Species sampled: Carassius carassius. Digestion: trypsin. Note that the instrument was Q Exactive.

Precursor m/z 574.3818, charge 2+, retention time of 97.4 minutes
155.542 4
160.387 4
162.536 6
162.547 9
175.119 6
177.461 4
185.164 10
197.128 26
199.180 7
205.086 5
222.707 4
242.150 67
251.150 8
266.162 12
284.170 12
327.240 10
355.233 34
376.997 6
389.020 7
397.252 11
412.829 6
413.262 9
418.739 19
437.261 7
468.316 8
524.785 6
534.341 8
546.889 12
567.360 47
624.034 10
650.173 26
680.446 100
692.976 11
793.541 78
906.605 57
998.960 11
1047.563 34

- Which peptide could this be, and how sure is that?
  AAVILIGLLHK (secure, 99%)

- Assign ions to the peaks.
  b3	242.150
int(LH)	251.150
y2-H2O	266.162
y2	284.170
a4	327.240
b4	355.233
y3	397.252
b5	468.316
y5	567.360
y6	680.446
y8	906.605